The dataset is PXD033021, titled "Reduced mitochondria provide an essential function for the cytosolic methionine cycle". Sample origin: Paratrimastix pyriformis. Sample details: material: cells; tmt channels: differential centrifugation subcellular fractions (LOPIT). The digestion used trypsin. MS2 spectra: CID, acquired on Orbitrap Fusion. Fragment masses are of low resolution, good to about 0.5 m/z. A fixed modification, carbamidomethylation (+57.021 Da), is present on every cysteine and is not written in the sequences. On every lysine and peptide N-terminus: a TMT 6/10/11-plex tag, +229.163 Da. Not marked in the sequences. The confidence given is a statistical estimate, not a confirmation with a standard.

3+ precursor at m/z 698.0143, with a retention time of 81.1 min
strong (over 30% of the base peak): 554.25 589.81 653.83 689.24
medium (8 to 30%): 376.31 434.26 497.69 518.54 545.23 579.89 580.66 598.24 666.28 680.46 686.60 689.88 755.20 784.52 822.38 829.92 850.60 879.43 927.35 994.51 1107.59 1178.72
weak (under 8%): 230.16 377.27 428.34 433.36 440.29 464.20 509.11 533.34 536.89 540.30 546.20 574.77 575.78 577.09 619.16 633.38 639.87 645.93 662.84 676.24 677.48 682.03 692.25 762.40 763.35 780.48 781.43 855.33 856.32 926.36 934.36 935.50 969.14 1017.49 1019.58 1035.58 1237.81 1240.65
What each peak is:
ion	m/z
y3	434.26
y4	533.34
y6	784.52
y7	855.33
y7^2	428.34
y8	926.36
y10^2	579.89
y12^2	666.28
b2	464.20
b5	762.40
b7	934.36
b8	1035.58
b8^2	518.54
b10	1237.81
b13^2	780.48
b14^2	829.92
y16-18^2	879.43
b8-18	1017.49
b11-18^2	645.93
y7 iso1	856.32
b7 iso1	935.50
Possible identities:
1. SFIGQGDTMAANHVMQR (prob. 90%)
Modified residues: only the fixed ones
Explained intensity: 22%
Backbone bonds with an ion: 9 of 16
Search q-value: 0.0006
Precursor neutral mass: 2091.021 Da
Order not shown by the fragments: S1-F2, I3-Q5, G6-D7, N12-H13, M15-R17